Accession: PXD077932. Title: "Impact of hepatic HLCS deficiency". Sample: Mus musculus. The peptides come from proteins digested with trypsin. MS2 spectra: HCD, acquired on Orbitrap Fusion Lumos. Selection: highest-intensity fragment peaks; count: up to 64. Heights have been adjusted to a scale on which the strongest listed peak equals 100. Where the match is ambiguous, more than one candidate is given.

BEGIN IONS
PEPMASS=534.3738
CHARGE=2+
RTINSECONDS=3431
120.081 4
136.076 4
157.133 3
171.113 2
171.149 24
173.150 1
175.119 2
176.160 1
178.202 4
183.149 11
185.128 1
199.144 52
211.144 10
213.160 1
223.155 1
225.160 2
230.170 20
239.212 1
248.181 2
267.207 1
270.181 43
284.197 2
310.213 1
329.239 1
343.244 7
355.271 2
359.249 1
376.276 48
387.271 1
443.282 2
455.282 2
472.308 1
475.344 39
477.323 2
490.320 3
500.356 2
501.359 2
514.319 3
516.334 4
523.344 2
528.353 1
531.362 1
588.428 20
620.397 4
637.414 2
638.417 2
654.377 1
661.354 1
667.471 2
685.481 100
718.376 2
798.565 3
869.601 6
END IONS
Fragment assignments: 157.133 [AL-28 internal], 171.113 [VA internal], 171.149 [a2], 183.149 [LP-28 internal], 185.128 [AL internal], 199.144 [b2], 211.144 [LP internal], 213.160 [LV internal], 230.170 [cleaved tag], 270.181 [b3], 284.197 [VAL internal], 310.213 [PLV internal], 343.244 [y4^2], 359.249 [y1-17], 376.276 [y1], 475.344 [y2], 588.428 [y3], 667.471 [y4-18], 685.481 [y4], 798.565 [y5], 869.601 [y6]
Best match: VVALPLVK(tmt)
Probability: 99%
Runners-up: none found
Chemical formula: C49[13C]4H95N10[15N]O11
Calculated mass: 1066.7317 Da
Precursor mass error: +1.3 ppm
Cleavages seen: 6 of 7
Organism: Mus musculus